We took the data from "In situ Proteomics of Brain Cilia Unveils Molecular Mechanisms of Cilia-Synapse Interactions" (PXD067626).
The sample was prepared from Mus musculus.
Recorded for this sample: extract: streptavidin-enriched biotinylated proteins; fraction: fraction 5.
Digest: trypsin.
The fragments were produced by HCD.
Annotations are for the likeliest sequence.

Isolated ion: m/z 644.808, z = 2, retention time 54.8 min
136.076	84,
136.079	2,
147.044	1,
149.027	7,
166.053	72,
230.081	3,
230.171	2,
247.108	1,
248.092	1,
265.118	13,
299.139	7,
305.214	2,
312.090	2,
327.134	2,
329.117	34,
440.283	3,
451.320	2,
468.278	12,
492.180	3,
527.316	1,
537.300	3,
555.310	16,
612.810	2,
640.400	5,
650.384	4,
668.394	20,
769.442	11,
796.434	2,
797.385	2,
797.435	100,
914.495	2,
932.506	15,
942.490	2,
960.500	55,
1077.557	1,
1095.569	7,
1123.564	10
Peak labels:
- 797.435: b4
- 136.076: imm(Y)
- 166.053: y1
- 960.500: b5
- 329.117: y2
- 668.394: b3
- 555.310: b2
- 932.506: a5
- 265.118: y2-64
- 468.278: b1
- 769.442: a4
- 1123.564: b6
- 1095.569: a6
- 299.139: int YY-28
- 640.400: a3
- 650.384: b3-18
- 440.283: a1
- 492.180: y3
- 537.300: b2-18
- 612.810: p-64^2+
- 942.490: b5-18
- 305.214: whole tag
- 327.134: int YY
- 527.316: a2
What it could be: {"[+304.2071]-YSLEYYM[+15.9949]": "confident, 99%"}
Mods: a TMTpro tag on the N-terminus and oxidation on M7; Formula: C54[13C]7H86N8[15N]2O18S; Calculated monoisotopic mass: 1287.6018 Da; Intensity explained: 95%; Bond coverage: 6 of 6; Neutral mass: 1287.601 Da